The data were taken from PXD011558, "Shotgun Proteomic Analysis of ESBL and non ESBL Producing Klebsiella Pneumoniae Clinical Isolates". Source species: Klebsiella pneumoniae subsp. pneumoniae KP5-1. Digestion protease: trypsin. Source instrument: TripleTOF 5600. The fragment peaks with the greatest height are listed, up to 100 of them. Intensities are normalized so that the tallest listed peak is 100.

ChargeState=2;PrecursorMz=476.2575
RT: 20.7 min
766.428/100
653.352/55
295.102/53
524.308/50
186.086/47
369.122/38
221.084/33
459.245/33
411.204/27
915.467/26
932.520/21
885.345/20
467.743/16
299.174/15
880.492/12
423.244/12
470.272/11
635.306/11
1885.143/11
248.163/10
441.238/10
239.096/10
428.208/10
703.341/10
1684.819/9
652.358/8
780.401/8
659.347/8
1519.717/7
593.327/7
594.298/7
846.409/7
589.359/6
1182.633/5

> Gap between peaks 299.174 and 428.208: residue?
The gap amounts to 129.034; the matching residue is glutamate (E) at residue mass 129.043.

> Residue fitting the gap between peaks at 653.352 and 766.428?
Difference 113.076, in line with leucine or isoleucine (L/I) (residue mass 113.084).

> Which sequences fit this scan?
ANIEIYTK [very high, 99%]

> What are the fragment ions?
y2 248.16 | y4 524.31 | y5 653.35 | y6 766.43 | y7 880.49 | b2 186.09 | b3 299.17 | b4 428.21 | p-NH3^2+ 467.74

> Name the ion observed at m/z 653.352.
The signal at m/z 653.352 corresponds to y5, namely the last 5 residues (EIYTK), charge 1+.

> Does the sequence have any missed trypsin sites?
Zero missed sites.